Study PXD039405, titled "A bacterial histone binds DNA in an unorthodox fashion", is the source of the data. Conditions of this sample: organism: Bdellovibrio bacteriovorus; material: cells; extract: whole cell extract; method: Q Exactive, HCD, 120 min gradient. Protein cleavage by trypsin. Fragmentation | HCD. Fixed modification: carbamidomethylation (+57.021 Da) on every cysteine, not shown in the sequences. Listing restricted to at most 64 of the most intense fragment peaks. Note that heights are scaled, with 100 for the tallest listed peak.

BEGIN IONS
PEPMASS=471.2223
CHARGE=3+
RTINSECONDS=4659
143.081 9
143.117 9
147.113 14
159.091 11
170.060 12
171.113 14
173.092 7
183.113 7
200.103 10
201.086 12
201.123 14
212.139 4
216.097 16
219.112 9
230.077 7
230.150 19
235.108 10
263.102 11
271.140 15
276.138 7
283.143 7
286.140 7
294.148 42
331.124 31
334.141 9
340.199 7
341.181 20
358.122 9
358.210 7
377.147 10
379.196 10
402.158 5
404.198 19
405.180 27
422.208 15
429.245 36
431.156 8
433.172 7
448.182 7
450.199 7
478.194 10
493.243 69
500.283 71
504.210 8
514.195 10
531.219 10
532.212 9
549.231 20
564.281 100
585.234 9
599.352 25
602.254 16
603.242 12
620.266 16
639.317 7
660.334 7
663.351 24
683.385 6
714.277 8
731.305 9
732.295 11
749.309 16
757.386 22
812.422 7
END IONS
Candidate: TNDFAAEVAAQM[Oxidation]K
Posterior probability: 99%
PTMs: oxidation on M12; Molecular formula: C59H94N16O22S; Mass error: +0.1 ppm; Bonds covered: 11 of 12; Organism: Bdellovibrio bacteriovorus; Precursor neutral mass: 1410.645 Da; Residues whose order the peaks leave open: T1-N2
Fragment matches: internal AA 143.081 | internal VA-CO 143.117 | y1 147.113 | internal VA 171.113 | internal AE-CO 173.092 | internal AQ 200.103 | internal AE 201.086 | b2 216.097 | internal FA 219.112 | internal ND 230.077 | y2-CH4SO 230.150 | internal DF-CO 235.108 | internal DF 263.102 | internal AAQ 271.140 | y2-H2O 276.138 | y2 294.148 | b3 331.124 | internal DFA 334.141 | y3-CH4SO 358.210 | internal NDF 377.147 | y3-H2O 404.198 | y3-NH3 405.180 | y3 422.208 | y4-CH4SO 429.245 | internal NDFA 448.182 | a4 450.199 | b4 478.194 | y4 493.243 | y5-CH4SO 500.283 | b5-H2O 531.219 | b5 549.231 | y5 564.281 | y6-CH4SO 599.352 | b6-H2O 602.254 | b6-NH3 603.242 | b6 620.266 | y6 663.351 | b7-H2O 731.305 | b7 749.309